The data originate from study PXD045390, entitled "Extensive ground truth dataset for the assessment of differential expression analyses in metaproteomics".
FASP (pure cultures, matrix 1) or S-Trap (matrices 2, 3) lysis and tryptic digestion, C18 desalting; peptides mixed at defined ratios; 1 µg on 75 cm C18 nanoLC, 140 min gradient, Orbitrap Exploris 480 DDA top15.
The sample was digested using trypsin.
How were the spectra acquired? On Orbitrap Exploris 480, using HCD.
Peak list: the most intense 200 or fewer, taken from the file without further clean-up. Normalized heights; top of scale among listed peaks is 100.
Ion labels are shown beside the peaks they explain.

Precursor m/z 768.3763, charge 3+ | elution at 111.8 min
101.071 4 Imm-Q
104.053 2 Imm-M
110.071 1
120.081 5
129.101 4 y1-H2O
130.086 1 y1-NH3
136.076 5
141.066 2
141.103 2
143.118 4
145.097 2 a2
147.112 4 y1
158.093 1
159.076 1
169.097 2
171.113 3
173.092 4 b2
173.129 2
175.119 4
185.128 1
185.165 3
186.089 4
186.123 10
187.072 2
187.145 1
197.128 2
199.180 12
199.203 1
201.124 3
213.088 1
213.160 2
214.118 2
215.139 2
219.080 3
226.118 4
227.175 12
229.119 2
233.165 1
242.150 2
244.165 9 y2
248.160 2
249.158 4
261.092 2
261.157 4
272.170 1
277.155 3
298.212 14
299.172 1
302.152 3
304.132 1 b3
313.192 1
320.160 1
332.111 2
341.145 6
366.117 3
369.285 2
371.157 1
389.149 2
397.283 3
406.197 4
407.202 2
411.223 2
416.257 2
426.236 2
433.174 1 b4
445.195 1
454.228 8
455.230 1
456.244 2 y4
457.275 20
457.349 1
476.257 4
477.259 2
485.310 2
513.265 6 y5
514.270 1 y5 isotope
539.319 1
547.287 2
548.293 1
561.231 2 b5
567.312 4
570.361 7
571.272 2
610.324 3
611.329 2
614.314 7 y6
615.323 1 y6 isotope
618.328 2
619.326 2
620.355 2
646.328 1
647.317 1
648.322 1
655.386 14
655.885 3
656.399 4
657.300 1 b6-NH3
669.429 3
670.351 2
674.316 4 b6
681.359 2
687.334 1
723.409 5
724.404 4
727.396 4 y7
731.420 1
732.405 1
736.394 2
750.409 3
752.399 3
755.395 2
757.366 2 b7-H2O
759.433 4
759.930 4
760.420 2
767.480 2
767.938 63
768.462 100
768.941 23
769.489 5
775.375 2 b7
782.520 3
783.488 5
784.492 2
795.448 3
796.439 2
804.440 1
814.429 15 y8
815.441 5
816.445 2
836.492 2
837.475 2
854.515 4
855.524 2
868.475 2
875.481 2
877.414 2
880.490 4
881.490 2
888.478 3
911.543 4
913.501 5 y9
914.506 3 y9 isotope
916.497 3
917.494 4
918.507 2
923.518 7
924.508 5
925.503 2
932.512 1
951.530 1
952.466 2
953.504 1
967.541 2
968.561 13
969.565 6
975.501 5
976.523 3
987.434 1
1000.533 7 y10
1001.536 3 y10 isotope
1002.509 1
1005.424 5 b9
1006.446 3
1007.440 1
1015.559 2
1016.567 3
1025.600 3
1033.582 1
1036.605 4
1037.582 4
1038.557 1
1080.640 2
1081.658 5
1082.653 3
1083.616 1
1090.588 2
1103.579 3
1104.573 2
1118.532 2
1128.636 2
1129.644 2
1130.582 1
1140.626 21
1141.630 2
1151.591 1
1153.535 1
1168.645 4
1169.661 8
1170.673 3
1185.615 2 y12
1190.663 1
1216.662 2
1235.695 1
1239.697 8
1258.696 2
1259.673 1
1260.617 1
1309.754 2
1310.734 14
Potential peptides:
1. TAMEQLTDDLGQSVSLTGPDPK (0.99)
Mods: none
Formula: C96H159N25O38S
Theoretical neutral mass: 2302.0999 Da
Explained intensity: 13%
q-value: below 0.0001
Order not shown by the fragments: T1-A2, G11-Q12, P19-D20
Likely also present: LLAVDNELVLPVNK (2+), giving 227.18 b2, 261.16 y2, 298.21 b3, 397.28 b4, 457.28 y4, 570.36 y5, 669.43 y6, 755.40 b7, 868.48 b8, 967.54 b9, 1025.60 y9, 1140.63 y10, 1239.70 y11, 1310.73 y12